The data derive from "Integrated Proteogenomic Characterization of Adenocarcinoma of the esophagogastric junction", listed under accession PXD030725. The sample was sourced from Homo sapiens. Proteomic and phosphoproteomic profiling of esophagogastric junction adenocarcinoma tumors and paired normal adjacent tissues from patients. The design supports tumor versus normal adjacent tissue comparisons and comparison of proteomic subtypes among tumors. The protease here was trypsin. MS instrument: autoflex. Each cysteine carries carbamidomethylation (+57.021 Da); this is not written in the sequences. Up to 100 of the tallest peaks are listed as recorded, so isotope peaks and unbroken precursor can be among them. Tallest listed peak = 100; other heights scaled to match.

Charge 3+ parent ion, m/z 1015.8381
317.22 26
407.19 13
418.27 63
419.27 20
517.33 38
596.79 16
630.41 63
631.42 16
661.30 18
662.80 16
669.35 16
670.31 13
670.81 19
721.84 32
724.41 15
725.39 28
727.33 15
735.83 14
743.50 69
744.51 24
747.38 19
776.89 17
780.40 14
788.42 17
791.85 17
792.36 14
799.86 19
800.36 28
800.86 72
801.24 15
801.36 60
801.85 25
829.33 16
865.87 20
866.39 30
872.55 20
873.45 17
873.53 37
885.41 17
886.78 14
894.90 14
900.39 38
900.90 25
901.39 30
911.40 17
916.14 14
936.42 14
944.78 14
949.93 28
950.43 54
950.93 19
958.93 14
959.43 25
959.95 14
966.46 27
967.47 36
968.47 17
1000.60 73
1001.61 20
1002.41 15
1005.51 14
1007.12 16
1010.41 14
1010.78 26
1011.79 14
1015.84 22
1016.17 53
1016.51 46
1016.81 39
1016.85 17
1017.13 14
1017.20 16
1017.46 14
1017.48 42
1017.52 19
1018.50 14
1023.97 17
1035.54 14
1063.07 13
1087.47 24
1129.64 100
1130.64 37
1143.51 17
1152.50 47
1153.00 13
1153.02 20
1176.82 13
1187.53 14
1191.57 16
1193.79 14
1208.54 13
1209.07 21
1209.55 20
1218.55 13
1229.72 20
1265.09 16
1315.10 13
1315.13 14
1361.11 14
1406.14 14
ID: Q[+0.9840]FAPIHAEAPEFMEMSVEQEILVTGIK 70%
Neutral mass: 3044.492 Da
Fragment matches: y3 317.22; y4 418.27; y5 517.33; b11^2+ 596.79; y6 630.41; y6 13C 631.42; b12-18^2+ 661.30; b12^2+ 670.31; b12^2+ 13C 670.81; b13-17^2+ 727.33; b13^2+ 735.83; y7 743.50; y14^2+ 788.42; b14-17^2+ 791.85; b14-17^2+ 13C 792.36; b14^2+ 800.36; b15^2+ 865.87; y8 872.55; b16-18^2+ 900.39; b17-18^2+ 949.93; b17-17^2+ 950.43; b17-17^2+ 13C 950.93; b17^2+ 958.93; b17^2+ 13C 959.43; b9 966.46; y9 1000.60; y9 13C 1001.61; prec^3+ 1015.84; prec^3+ 13C 1016.17; b19^2+ 1087.47; y10 1129.64; y10 13C 1130.64; b20-17^2+ 1143.51; b21^2+ 1208.54; b22^2+ 1265.09